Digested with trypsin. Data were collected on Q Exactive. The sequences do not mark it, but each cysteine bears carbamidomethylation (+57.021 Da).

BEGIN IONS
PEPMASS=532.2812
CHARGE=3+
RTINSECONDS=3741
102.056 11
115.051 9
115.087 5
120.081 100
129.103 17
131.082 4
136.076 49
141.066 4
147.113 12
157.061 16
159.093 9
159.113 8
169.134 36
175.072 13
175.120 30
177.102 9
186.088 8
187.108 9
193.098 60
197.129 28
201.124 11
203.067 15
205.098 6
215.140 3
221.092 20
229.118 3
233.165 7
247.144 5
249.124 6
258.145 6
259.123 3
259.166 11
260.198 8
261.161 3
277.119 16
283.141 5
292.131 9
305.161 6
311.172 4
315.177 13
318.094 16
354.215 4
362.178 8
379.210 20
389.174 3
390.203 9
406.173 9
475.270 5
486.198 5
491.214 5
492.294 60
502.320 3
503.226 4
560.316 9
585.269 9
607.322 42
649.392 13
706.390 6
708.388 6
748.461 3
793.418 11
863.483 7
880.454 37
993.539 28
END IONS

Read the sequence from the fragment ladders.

A neutral mass of 1593.822 Da follows from the precursor at m/z 532.2812 with charge 3+.

With water plus a proton (19.018) as the starting point, the y ladder from the C-terminus reads:
y1 175.120: +156.102 = R
y3 379.210: +204.090 = a gap (could be F + G, in either order)
y4 492.294: +113.084 = L/I
y5 607.322: +115.028 = D
y6 706.390: +99.068 = V
y7 793.418: +87.028 = S
y8 880.454: +87.036 = S
y9 993.539: +113.085 = L/I
The last y ion falls 601.29 short of MH+, which corresponds to an unassigned stretch

b series, read from the N-terminus, starting from a proton (1.007):
b2 221.092: +220.085 = a gap (could be G + Y, in either order)
b3 292.131: +71.039 = A
b4 406.173: +114.042 = N
b5 503.226: +97.053 = P

Between the cleavages of b 503.226 and y 993.539, by the precursor mass: 99.07 = V

The steps fix [220.085 Da]ANPVLSSVDL[204.090 Da]R, where a mass stands for residues that they leave open. I and L are not distinguished.

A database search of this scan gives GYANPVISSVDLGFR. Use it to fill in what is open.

GY accounts for the 220.085 gap (calc. 220.085).
GF accounts for the 204.090 gap (calc. 204.090).
Whole peptide: calculated 1593.815 Da, measured 1593.822.

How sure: 99%
Peak assignments: 120.08 Imm-F, 136.08 Imm-Y, 157.06 internal SS-H2O, 159.11 internal SV-CO, 169.13 internal PV-CO, 175.07 internal SS, 175.12 y1, 177.10 internal GF-CO, 186.09 internal AN, 187.11 internal SV, 193.10 a2, 197.13 internal PV, 201.12 internal IS, 205.10 internal GF, 221.09 b2, 229.12 internal DL, 283.14 internal ANP, 292.13 b3, 305.16 y2-NH3, 311.17 internal NPV, 379.21 y3, 406.17 b4, 475.27 y4-NH3, 486.20 b5-NH3, 492.29 y4, 503.23 b5, 585.27 b6-NH3, 607.32 y5, 706.39 y6, 793.42 y7, 880.45 y8, 993.54 y9